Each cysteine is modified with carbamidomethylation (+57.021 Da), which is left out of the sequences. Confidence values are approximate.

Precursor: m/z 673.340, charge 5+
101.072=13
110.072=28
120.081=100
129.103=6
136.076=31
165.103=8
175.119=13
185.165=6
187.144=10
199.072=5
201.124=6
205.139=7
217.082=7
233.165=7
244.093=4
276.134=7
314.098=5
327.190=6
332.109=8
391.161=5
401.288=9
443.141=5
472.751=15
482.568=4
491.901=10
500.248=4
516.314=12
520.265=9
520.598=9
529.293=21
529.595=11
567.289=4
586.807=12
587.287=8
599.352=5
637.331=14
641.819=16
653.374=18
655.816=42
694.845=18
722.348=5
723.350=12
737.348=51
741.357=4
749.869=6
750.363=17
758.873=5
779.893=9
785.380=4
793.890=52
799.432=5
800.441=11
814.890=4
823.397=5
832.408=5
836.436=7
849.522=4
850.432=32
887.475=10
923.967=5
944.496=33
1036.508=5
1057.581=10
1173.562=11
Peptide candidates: {"ARTYTETVNHHYLLFQDTDLGSFHDLLR": "99%"}
Monoisotopic mass: 3361.6480 Da
Intensity explained: 84%
Bonds covered: 21 of 27
Taxon: Homo sapiens
Observed mass: 3361.664 Da
Labelled peaks: 101.072 is Q immonium, 110.072 is H immonium, 120.081 is F immonium, 136.076 is Y immonium, 165.103 is b3++, 175.119 is y1+, 199.072 is internal DT-H2O, 201.124 is internal TV, 217.082 is internal DT, 244.093 is internal QD, 276.134 is internal FQ, 314.098 is internal DTD-H2O, 327.190 is y5++, 332.109 is internal DTD, 391.161 is internal FQD, 401.288 is y3+, 472.751 is y8++, 491.901 is b12+++, 516.314 is y4+, 529.293 is y9++, 529.595 is b13+++, 567.289 is b14+++, 586.807 is y10++, 587.287 is b10++, 637.331 is y11++, 653.374 is y5+, 655.816 is b11++, 694.845 is y12++, 722.348 is b6+, 737.348 is b12++, 749.869 is y13-H2O++, 750.363 is y13-NH3++, 758.873 is y13++, 785.380 is b13-NH3++, 793.890 is b13++, 800.441 is y6+, 823.397 is b7+, 832.408 is y14++, 850.432 is b14++, 887.475 is y7+, 923.967 is b15++, 944.496 is y8+, 1036.508 is b9+, 1057.581 is y9+, 1173.562 is b10+

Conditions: In terms of species, the sample is from Homo sapiens. The sample: strain: HEK293; material: cells; method: SILAC labelling; fraction: 07. Proteolysis: trypsin. Precursors were fragmented using HCD.